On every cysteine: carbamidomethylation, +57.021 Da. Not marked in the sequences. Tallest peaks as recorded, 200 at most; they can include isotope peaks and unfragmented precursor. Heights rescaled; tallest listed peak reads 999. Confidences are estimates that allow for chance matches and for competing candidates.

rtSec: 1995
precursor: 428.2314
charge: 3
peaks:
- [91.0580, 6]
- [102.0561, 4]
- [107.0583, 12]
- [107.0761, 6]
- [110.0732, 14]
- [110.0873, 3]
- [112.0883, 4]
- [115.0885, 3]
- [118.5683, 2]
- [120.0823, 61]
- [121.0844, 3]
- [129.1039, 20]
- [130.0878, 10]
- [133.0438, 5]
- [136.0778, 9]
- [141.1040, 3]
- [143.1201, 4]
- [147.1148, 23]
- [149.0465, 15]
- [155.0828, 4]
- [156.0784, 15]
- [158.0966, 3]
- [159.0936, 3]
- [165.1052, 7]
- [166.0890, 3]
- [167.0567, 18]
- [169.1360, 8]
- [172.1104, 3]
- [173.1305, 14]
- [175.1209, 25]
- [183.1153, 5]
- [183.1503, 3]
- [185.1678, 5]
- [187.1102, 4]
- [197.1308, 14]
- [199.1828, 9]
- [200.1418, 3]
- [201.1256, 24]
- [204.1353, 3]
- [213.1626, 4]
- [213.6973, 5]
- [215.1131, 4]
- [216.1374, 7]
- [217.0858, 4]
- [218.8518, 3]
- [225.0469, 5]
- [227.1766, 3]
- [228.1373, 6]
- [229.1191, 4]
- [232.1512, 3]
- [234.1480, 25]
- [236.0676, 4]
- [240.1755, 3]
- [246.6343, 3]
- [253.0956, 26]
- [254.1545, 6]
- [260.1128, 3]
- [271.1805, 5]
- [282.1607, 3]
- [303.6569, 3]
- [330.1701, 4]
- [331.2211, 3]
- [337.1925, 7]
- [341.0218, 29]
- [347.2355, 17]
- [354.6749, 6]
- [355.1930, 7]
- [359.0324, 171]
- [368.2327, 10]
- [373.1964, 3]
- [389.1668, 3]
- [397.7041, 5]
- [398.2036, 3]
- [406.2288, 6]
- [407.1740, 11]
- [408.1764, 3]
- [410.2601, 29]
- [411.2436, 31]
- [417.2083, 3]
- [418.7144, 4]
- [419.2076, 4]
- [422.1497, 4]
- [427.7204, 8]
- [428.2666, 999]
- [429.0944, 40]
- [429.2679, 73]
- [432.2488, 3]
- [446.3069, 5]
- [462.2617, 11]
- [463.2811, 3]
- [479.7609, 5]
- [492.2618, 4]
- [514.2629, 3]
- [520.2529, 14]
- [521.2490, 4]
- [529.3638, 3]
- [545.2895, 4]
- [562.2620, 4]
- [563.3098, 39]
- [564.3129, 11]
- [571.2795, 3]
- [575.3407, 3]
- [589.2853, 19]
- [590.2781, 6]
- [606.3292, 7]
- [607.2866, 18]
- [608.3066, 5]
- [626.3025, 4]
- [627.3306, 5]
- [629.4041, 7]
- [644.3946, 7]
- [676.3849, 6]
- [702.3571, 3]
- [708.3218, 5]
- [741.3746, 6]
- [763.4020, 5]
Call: DHPGISITDLSK
Conf.: 0.99
Molecular formula: C55H91N15O20 | Mass error: +12.4 ppm | Share of listed intensity explained: 13% | Bond coverage: 9 of 11 | Protein match: FACT complex subunit SSRP1 (SSRP1, Q08945) | Position in protein: 568-579 | Species: Homo sapiens | Neutral mass: 1281.672 Da | Specificity: one end was not made by the enzyme
What each peak is:
| m/z | ion |
|---|---|
| 110.0732 | Imm-H |
| 129.1039 | y1-H2O |
| 130.0878 | y1-NH3 |
| 147.1148 | y1 |
| 216.1374 | y2-H2O |
| 234.1480 | y2 |
| 253.0956 | b2 |
| 282.1607 | y5^2+ |
| 330.1701 | internal ITD |
| 347.2355 | y3 |
| 389.1668 | b4-H2O |
| 407.1740 | b4 |
| 408.1764 | b4 isotope |
| 462.2617 | y4 |
| 492.2618 | a5 |
| 520.2529 | b5 |
| 545.2895 | y5-H2O |
| 563.3098 | y5 |
| 564.3129 | y5 isotope |
| 589.2853 | b6-H2O |
| 607.2866 | b6 |
| 676.3849 | y6 |
| 702.3571 | b7-H2O |

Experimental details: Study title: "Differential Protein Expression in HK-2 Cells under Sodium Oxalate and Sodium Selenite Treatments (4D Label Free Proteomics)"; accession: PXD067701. Organism of origin: Homo sapiens. The sample: strain: HK-2; material: cells; treatment: sodium oxalate. Protease for the digest: trypsin. The measurements used Q Exactive as the mass spectrometer and HCD for fragmentation.